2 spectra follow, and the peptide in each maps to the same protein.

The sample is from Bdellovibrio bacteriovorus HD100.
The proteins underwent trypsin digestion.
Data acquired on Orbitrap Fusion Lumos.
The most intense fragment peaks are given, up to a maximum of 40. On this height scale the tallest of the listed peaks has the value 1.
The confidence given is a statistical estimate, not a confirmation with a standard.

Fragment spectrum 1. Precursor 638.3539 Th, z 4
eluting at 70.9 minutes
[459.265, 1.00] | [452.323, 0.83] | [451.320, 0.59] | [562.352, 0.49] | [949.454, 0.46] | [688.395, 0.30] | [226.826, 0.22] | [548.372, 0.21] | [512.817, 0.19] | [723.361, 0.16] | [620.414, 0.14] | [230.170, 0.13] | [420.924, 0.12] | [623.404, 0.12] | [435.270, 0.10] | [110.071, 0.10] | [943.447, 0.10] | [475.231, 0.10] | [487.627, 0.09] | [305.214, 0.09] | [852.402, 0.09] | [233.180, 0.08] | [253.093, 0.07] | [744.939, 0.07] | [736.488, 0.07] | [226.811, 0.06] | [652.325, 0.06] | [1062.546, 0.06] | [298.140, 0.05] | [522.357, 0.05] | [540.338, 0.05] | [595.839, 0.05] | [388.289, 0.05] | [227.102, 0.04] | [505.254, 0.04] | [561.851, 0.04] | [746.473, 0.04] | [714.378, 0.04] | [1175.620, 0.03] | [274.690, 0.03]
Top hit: (tmtpro)-K(tmtpro)GETVHDILPEAFAVC(cam)R, 99%
Fragment assignments:
- immonium H, 110.071
- int. PE, 227.102
- int. HD, 253.093
- int. PEA, 298.140
- intact tag, 305.214
- b6^3, 420.924
- b7^3, 459.265
- y8^2, 475.231
- y4, 505.254
- b4^2, 512.817
- b5^2, 562.352
- y5, 652.325
- b7^2, 688.395
- y6, 723.361
- b8^2, 744.939
- y7, 852.402
- y8, 949.454
- y9, 1062.546
- y10, 1175.620

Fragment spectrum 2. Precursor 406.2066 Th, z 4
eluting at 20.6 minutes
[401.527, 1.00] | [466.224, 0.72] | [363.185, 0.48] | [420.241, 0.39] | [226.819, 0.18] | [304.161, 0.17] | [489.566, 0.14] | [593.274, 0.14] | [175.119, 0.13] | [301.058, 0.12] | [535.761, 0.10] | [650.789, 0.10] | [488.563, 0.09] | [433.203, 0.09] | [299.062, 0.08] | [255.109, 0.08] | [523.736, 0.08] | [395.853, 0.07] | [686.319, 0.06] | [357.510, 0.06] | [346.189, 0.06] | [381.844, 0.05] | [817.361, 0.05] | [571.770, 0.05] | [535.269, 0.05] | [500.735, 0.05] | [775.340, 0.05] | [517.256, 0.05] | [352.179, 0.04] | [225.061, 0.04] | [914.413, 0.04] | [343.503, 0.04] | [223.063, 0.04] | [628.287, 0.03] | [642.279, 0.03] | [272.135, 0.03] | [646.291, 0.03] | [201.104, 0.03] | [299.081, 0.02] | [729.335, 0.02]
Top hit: (tmtpro)-DDRPMNREER, 99%
Fragment assignments:
- y1, 175.119
- int. DR, 272.135
- y2, 304.161
- b3^2, 346.189
- y5^2, 352.179
- y8^3, 363.185
- y9^3, 401.527
- b1, 420.241
- y3, 433.203
- y7^2, 466.224
- b6^2, 517.256
- b2, 535.269
- y8-NH3^2, 535.761
- y9-NH3^2, 593.274
- int. PMNRE, 628.287
- y5-NH3, 686.319
- y6-NH3, 817.361
- y7-NH3, 914.413

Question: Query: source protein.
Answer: Protein translocase subunit SecA (secA, Q6MR29).

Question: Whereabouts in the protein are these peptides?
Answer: KGETVHDILPEAFAVCR (56-72), DDRPMNREER (869-878).

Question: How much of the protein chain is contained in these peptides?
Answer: Coverage 3% (27/889 residues).